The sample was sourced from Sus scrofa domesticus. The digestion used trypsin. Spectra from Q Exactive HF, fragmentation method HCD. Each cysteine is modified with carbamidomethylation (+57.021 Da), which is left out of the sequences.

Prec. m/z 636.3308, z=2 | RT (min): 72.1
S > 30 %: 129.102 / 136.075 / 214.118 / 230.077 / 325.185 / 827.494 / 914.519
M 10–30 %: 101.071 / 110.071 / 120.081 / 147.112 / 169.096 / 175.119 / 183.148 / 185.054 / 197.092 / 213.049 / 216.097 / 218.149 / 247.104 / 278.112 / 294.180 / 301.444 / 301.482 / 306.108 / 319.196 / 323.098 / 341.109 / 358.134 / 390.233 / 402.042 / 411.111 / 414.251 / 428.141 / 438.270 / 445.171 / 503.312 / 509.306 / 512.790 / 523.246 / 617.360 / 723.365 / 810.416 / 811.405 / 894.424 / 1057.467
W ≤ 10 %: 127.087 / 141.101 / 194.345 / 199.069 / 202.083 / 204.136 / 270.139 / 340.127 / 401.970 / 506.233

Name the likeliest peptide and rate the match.
DNQSPINIATAK
Posterior probability: 0.99

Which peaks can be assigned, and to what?
101.071: immonium Q
129.102: y1-18
147.112: y1
202.083: a2
213.049: b2-17
216.097: internal-QS
218.149: y2
230.077: b2
319.196: y3
325.185: internal-PIN
340.127: b3-18
341.109: b3-17
358.134: b3
390.233: y4
414.251: y8^2
428.141: b4-17
438.270: internal-PINI
445.171: b4
503.312: y5
509.306: internal-PINIA
512.790: y10-18^2
617.360: y6
827.494: y8
914.519: y9

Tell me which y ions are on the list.
y1, y2, y3, y4, y5, y6, y8 and y9.